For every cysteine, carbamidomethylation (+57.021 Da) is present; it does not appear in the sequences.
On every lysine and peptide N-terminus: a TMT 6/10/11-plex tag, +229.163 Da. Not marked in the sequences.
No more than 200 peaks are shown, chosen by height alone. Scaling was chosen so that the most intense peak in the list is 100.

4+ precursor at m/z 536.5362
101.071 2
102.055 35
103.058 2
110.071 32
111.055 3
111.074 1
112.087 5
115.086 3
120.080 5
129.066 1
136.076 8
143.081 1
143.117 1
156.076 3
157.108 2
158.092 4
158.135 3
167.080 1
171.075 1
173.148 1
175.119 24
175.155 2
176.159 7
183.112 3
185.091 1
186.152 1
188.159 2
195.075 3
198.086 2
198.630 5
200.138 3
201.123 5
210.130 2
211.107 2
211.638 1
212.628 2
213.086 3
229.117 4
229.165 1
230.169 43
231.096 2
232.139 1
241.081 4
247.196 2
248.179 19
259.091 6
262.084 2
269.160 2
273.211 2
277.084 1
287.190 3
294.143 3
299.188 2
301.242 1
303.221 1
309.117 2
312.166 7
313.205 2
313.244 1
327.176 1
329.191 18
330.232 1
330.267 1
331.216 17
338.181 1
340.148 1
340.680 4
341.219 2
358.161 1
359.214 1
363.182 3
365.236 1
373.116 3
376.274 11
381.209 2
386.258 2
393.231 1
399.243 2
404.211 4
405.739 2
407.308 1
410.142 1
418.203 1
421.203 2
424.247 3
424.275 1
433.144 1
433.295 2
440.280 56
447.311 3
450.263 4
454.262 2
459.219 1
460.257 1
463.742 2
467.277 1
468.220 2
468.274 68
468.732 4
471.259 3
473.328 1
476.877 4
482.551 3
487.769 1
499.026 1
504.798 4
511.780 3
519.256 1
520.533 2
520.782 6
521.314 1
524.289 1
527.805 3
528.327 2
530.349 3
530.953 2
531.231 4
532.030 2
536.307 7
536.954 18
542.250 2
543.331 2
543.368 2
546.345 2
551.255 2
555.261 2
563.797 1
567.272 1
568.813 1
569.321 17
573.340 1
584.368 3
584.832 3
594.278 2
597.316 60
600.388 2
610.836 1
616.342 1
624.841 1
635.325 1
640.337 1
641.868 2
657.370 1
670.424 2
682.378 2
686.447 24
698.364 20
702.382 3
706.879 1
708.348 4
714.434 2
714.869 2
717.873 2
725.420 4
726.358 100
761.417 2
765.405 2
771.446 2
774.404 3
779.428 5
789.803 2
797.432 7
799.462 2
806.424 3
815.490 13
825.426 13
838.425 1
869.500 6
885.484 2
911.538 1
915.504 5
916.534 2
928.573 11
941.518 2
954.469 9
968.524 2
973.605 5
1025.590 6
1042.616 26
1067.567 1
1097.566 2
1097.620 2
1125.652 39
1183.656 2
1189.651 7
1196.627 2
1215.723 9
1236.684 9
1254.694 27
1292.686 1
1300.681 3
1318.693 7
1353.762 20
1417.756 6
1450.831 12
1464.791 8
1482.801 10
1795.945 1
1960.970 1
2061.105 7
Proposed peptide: THEEVEM[Oxidation]NLEKPGR (0.99)
Chemical formula: C85[13C]8H153N23[15N]2O30S; Precursor error: +0.6 ppm; Matched intensity: 67%; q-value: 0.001; Precursor neutral mass: 2142.116 Da
Marked peaks: [(726.358, "b4"), (468.274, "b2"), (597.316, "b3"), (440.280, "a2"), (230.169, "cleaved tag"), (1125.652, "y8-CH4SO"), (102.055, "immonium E"), (110.071, "immonium H"), (1254.694, "y9-CH4SO"), (1042.616, "y7"), (175.119, "y1"), (686.447, "y4"), (1353.762, "y10-CH4SO"), (698.364, "a4"), (329.191, "y3"), (569.321, "a3"), (331.216, "b1"), (825.426, "b5"), (815.490, "y5"), (928.573, "y6"), (1482.801, "y11-CH4SO"), (954.469, "b6"), (312.166, "y3-NH3"), (797.432, "a5"), (1189.651, "y8"), (1318.693, "y9"), (1025.590, "y7-NH3"), (259.091, "internal EE"), (1417.756, "y10"), (201.123, "internal EV-CO"), (112.087, "immonium R-NH3"), (468.732, "b6-H2O^2"), (450.263, "b2-H2O"), (158.092, "y1-NH3"), (708.348, "b4-H2O"), (404.211, "b5-H2O^2"), (229.117, "internal EV"), (241.081, "internal EE-H2O"), (806.424, "y12-CH4SO^2"), (1300.681, "y9-H2O"), (551.255, "b7^2"), (399.243, "y5-H2O^2"), (231.096, "internal EE-CO"), (520.533, "p-CH4SO^4"), (262.084, "internal M[Oxidation]N"), (600.388, "internal LEK"), (211.107, "internal EV-H2O"), (532.030, "p-H2O^4"), (157.108, "y1-H2O"), (714.434, "internal NLEK"), (103.058, "immonium E+i"), (542.250, "b7-H2O^2"), (340.148, "internal EEV-H2O"), (838.425, "y12^2"), (911.538, "y6-NH3"), (303.221, "a1"), (111.074, "immonium H+i"), (232.139, "y2"), (358.161, "internal EEV"), (277.084, "internal EM[Oxidation]")]

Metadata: The sample is from Nematostella vectensis. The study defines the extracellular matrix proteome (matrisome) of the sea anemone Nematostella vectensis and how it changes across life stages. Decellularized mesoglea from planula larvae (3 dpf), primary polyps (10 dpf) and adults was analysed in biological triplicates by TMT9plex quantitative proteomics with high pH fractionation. Recorded for this sample: material: decellularized mesoglea (extracellular matrix). Enzyme used for proteolysis: trypsin. Tandem mass spectra were obtained on Q Exactive.